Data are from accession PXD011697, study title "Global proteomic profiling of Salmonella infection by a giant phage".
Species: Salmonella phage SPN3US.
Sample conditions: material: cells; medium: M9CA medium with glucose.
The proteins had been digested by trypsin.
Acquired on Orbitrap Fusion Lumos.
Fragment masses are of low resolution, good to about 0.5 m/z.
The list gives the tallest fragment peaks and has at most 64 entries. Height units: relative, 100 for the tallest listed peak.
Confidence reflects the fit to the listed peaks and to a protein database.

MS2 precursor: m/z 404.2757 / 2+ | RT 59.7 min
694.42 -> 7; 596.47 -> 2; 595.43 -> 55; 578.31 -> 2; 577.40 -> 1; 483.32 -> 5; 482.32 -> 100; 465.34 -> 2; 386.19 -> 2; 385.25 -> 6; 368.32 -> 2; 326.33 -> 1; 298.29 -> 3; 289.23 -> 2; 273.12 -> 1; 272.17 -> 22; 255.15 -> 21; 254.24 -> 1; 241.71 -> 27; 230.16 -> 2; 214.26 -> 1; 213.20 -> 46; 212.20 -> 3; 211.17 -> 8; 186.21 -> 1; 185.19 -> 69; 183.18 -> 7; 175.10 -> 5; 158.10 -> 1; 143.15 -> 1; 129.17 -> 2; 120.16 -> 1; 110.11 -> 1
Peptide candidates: {"LVLPIPR": "99%"}
Modified residues: none
Residues the ladder does not order: none
Peak labels:
- 175.10: y1+ +R
- 272.17: y2+ +P
- 385.25: y3+ +I
- 482.32: y4+ +P
- 241.71: y4++
- 595.43: y5+ +L
- 694.42: y6+ +V
- 213.20: b2+ +LV
- 255.15: y2-NH3+
- 578.31: y5-NH3+
- 185.19: a2+
- 298.29: a3+
- 386.19: y3+ 13C
- 483.32: y4+ 13C
- 596.47: y5+ 13C